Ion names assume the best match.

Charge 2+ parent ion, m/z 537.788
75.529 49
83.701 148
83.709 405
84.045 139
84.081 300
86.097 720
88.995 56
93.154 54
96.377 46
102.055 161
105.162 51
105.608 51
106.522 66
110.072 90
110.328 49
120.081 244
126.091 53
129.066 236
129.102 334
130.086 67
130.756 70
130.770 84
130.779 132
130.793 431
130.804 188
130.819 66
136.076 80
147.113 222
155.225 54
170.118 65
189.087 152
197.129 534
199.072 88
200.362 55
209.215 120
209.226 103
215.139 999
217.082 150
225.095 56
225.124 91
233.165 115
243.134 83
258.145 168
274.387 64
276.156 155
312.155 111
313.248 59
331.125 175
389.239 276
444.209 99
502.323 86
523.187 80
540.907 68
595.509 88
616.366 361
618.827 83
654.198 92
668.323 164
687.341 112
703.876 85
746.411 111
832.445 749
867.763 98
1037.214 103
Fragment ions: 84.05 E-H2O immonium, 84.08 K-NH3 immonium, 86.10 L/I immonium, 102.06 a1, 129.10 y1-H2O, 130.09 y1-NH3, 147.11 y1, 189.09 int. SE-CO, 199.07 int. SE-H2O, 215.14 a2, 217.08 int. SE, 225.12 b2-H2O, 243.13 b2, 258.15 y2-H2O, 276.16 y2, 312.16 b3-H2O, 331.13 int. SEN, 389.24 y3, 444.21 int. ISEN, 502.32 y4, 616.37 y5, 668.32 b6-H2O, 832.45 y7
Best candidate: EISENILEK - 0.99
Mods: none
Explained intensity: 55%
Bonds covered: 6 of 8
Protein: Protein SCAF11 (SCAF11, Q99590)
Neutral mass: 1073.561 Da

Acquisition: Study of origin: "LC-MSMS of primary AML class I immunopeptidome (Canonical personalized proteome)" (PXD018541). Sample organism: Homo sapiens. Experimental condition: material: leukemic blasts; clinical group: acute myeloid leukemia; extract: MHC class I peptides. No digest: the peptides were measured without adding a protease. Recorded on Q Exactive HF.